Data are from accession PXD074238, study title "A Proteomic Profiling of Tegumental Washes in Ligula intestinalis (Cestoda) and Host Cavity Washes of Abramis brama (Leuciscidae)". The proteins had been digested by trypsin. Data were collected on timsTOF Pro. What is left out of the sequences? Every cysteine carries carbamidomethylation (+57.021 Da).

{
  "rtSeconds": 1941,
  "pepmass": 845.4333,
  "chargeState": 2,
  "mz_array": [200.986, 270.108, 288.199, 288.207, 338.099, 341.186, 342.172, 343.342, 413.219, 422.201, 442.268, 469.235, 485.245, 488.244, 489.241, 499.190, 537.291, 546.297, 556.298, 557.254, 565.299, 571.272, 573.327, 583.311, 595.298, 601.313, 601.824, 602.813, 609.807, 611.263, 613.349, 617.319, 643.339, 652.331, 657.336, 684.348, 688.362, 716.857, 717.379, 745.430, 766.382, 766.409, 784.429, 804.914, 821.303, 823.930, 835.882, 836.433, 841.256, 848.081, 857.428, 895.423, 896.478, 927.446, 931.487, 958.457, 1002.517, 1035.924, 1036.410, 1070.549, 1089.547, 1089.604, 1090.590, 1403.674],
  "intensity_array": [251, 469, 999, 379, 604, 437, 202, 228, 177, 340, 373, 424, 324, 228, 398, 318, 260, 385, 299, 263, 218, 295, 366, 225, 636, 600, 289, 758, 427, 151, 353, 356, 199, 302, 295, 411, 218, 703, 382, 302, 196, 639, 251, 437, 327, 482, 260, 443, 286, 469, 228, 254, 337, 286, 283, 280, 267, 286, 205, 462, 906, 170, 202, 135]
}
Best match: GTVTEISAADKAEELR - 0.99
Monoisotopic mass: 1688.8581 Da; Mass error: -3.6 ppm; Explained intensity: 36%; Cleavages seen: 10 of 15; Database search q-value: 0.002; Residues whose order the peaks leave open: G1-T2, T4-E5, A9-D10, L15-R16
Labelled peaks: 288.199 -> y2 | 341.186 -> b4-H2O | 488.244 -> b5 | 546.297 -> y4 | 573.327 -> a6 | 583.311 -> b6-H2O | 601.313 -> b6 | 601.824 -> y11++ | 617.319 -> y5 | 657.336 -> y12-H2O++ | 688.362 -> b7 | 716.857 -> y13++ | 745.430 -> y6 | 766.409 -> y14++ | 836.433 -> p-H2O++ | 927.446 -> b10-H2O | 931.487 -> y8 | 1002.517 -> y9 | 1089.547 -> y10